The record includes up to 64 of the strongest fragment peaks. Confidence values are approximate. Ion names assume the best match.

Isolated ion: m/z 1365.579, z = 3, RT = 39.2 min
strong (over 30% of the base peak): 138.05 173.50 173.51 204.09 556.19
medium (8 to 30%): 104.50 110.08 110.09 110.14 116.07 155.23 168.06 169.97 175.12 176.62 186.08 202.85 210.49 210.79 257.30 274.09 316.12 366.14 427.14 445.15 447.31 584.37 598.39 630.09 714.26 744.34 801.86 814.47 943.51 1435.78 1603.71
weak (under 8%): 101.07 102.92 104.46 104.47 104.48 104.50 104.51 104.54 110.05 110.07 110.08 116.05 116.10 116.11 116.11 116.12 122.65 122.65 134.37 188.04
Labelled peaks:
ion	m/z
y2 +AK(tmt)	447.31
y3 +H	584.37
y5 +TE	814.47
y6 +E	943.51
y11++	744.34
y12++ +D	801.86
b4	445.15
b4-H2O	427.14
b5-H2O	556.19
b7-H2O	714.26
imm. Q	101.07
imm. H	110.07
Sequence: (ac)-AEDSESAASQQSLELDDQDTC(cam)GIDGDNEEETEHAK(tmt)
Estimated confidence: weak, 60%
Other candidates: none close
Neutral mass: 4093.715 Da

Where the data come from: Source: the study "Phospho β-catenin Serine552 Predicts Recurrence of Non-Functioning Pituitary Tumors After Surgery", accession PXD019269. The specimen is from Homo sapiens. Recorded for this sample: material: pituitary tumour tissue; clinical group: non-functioning pituitary tumour; extract: TiO2 phosphopeptide enrichment; tmt channels: non-invasive/non-recurrent (126), invasive (127, 129), recurrent (130); fraction: bRPLC fraction 5. The peptides come from proteins digested with trypsin. Fragmentation by HCD; spectra measured on LTQ Orbitrap.